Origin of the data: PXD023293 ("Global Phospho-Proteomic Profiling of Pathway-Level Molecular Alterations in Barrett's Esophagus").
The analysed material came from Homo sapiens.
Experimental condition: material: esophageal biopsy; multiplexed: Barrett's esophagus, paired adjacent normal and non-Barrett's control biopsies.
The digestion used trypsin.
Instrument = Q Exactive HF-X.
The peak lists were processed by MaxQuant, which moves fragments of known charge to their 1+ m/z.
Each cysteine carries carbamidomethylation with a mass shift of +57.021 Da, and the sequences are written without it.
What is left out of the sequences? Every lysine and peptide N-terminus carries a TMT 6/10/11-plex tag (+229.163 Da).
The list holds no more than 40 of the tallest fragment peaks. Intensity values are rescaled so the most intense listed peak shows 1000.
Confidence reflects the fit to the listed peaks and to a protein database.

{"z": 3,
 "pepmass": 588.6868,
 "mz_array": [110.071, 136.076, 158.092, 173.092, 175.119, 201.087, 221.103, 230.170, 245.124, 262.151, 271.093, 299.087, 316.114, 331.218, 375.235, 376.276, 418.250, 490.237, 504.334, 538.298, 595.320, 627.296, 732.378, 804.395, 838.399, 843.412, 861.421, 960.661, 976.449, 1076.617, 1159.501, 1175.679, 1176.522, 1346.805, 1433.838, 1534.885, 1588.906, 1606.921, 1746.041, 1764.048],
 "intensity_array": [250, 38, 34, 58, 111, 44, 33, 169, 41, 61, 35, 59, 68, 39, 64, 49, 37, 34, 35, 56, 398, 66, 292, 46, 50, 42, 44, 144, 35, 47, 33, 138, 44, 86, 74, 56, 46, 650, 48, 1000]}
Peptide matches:
* TSPSSDKVQK (prob. 0.90)
Modified residues: only the fixed ones
Elemental formula: C68[13C]12H137N16[15N]3O24
Calculated monoisotopic mass: 1763.0397 Da
Matched intensity: 36%
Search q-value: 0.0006
From protein: Vitamin K-dependent gamma-carboxylase (GGCX, P38435)
Protein positions: 10-19
Organism: Homo sapiens
Neutral mass: 1763.039 Da
Residues whose order the peaks leave open: P3-D6, K7-V8
Peak annotations: 1764.05 = precursor, 230.17 = intact tag, 960.66 = y4, 1346.81 = y8, 1433.84 = y9, 376.28 = y1, 804.40 = b6, 331.22 = b1, 418.25 = b2, 504.33 = y2